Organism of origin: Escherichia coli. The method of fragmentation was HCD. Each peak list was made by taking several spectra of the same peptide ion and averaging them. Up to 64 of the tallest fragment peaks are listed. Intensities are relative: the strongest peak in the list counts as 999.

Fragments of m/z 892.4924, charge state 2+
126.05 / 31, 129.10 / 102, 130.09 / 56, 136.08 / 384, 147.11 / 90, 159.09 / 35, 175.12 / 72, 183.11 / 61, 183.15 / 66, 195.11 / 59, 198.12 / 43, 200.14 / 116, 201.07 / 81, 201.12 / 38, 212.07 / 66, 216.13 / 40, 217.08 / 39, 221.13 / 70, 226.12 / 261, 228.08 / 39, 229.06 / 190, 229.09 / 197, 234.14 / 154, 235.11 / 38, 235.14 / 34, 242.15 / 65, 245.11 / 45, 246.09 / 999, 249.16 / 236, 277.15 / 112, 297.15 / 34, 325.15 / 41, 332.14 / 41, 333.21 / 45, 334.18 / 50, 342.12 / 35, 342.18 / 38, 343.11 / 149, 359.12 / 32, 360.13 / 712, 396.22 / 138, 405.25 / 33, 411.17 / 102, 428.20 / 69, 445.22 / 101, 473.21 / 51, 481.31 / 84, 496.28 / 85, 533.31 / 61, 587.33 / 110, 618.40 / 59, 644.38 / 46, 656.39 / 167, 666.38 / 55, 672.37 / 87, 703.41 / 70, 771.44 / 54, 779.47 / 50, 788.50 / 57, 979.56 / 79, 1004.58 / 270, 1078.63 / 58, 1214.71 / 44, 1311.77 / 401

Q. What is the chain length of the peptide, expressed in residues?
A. Residues: 16.

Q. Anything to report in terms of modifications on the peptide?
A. No, nothing to report.

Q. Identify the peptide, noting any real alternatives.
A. MNNIPPIPQLGIYVSK
Probability correct: 99%

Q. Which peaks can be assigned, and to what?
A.
| m/z | ion |
|---|---|
| 147.11 | y(1) |
| 234.14 | y(2) |
| 333.21 | y(3) |
| 496.28 | y(4) |
| 666.38 | y(6) |
| 779.47 | y(7) |
| 1004.58 | y(9) |
| 1214.71 | y(11) |
| 1311.77 | y(12) |
| 656.39 | y(12)^2 |
| 246.09 | b(2) |
| 360.13 | b(3) |
| 473.21 | b(4) |
| 129.10 | y(1)-H2O |
| 130.09 | y(1)-NH3 |
| 216.13 | y(2)-H2O |
| 228.08 | b(2)-H2O |
| 229.06 | b(2)-NH3 |
| 342.12 | b(3)-H2O |
| 343.11 | b(3)-NH3 |
| 332.14 | a(3) |
| 445.22 | a(4) |
| 195.11 | int PP |
| 198.12 | int PQ-CO |
| 226.12 | int PQ |
| 229.09 | int NN |
| 242.15 | int QL |
| 249.16 | int IY-CO |
| 277.15 | int IY |
| 334.18 | int GIY |
| 342.18 | int NNI |
| 396.22 | int PQLG |
| 405.25 | int PPIP |
| 533.31 | int PPIPQ |
| 672.37 | int PQLGIY |
| 136.08 | Y immonium |
| 235.14 | y(2) 13C |

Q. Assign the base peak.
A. The signal at m/z 246.09 corresponds to b(2), namely the first 2 residues (MN), charge 1+.

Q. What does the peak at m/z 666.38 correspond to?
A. What appears at m/z 666.38 is y(6), namely the last 6 residues (GIYVSK), charge 1+.

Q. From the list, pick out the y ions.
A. y1, y2, y3, y4, y6, y7, y9, y11 and y12.

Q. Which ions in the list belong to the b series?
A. b2, b3 and b4.